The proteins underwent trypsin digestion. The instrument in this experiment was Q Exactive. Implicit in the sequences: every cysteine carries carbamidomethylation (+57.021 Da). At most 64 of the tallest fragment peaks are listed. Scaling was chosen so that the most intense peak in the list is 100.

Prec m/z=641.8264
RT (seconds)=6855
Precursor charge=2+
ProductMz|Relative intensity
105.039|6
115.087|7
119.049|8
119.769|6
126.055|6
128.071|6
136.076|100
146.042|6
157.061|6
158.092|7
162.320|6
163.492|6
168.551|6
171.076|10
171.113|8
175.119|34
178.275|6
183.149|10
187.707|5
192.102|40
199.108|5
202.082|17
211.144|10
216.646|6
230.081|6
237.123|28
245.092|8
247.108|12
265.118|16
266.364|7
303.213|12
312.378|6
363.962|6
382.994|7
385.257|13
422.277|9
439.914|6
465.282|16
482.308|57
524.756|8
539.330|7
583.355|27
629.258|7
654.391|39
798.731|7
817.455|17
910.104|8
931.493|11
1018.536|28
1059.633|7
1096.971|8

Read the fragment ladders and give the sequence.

The precursor at m/z 641.8264, charge 2+, has a neutral mass of 1281.638 Da.

We read the y series from the C-terminus, starting from water plus a proton (19.018):
y1 175.119: +156.101 = R
y3 385.257: +210.138 = tentatively L/I + P, order unknown
y4 482.308: +97.051 = P
y5 583.355: +101.047 = T
y6 654.391: +71.036 = A
y7 817.455: +163.064 = Y
y8 931.493: +114.038 = N
y9 1018.536: +87.043 = S
Subtracting the last y ion from MH+: 264.11 = tentatively T + Y, order unknown

b series, N-terminal end first, starting from the mass of a proton (1.007):
b2 265.118: +264.111 = tentatively T + Y, order unknown
b? 629.258: +364.140 = a stretch of undetermined residues

The steps fix [264.111]SNYATP[210.138]R, where a mass stands for residues that they leave open.

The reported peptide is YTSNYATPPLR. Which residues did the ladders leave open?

YT weighs 264.111, for the gap of 264.111.
PL weighs 210.137, for the gap of 210.138.
Calculated mass 1281.635 Da; observed 1281.638 Da.

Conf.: secure, 99%
Peaks accounted for: imm Y = 136.076; y4 = 482.308; y6 = 654.391; y1 = 175.119; a2 = 237.123; y9 = 1018.536; y5 = 583.355; SN internal = 202.082; y7 = 817.455; y4-NH3 = 465.282; b2 = 265.118; y3 = 385.257; b2-H2O = 247.108; y8 = 931.493; PL-CO internal = 183.149; PL internal = 211.144; TP-CO internal = 171.113; y1-NH3 = 158.092; b5 = 629.258; TP internal = 199.108